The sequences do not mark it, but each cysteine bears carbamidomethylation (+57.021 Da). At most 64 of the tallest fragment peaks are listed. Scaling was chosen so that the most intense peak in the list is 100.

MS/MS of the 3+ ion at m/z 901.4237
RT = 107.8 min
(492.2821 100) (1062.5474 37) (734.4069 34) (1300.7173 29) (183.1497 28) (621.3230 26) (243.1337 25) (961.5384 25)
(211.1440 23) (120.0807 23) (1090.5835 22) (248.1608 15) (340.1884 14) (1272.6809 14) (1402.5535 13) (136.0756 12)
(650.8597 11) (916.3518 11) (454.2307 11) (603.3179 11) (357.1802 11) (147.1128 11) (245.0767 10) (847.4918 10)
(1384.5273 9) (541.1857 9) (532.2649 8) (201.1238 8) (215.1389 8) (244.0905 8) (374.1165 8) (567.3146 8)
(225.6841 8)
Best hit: IEEGNEEDLEDEPLENLLEPFTK
Confidence in the match: confident, 99%
Share of listed intensity explained: 82%; Bonds covered: 11 of 22; From protein: RRM domain-containing protein (A0A3Q7ESL5); Species: Solanum lycopersicum; Residues whose order the peaks leave open: I1-E2, E3-D8, L9-E12, P13-L14, P20-F21
Fragment annotation: 120.0807 = imm F, 147.1128 = y1, 183.1497 = int(PL-CO), 211.1440 = int(PL), 215.1389 = a2, 243.1337 = b2, 244.0905 = int(NE), 245.0767 = int(ED), 248.1608 = y2, 340.1884 = int(EPL), 374.1165 = int(EED), 454.2307 = int(PLEN), 492.2821 = y4, 567.3146 = int(PLENL), 603.3179 = y5-H2O, 621.3230 = y5, 650.8597 = y11++, 734.4069 = y6, 847.4918 = y7, 916.3518 = b8, 961.5384 = y8, 1090.5835 = y9, 1300.7173 = y11, 1384.5273 = b12-H2O, 1402.5535 = b12

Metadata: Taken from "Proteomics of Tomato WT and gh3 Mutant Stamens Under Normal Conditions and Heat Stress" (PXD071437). The sample under study is from Solanum lycopersicum. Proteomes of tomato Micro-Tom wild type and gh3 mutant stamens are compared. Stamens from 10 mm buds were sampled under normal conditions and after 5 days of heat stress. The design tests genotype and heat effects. Stamens ground, lysed in SDT buffer, FASP tryptic digestion, nano-UPLC coupled to Q Exactive Plus orbitrap mass spectrometer. Conditions of this sample: strain: Micro-Tom; material: stamens from 10 mm floral buds. Protease for the digest: trypsin.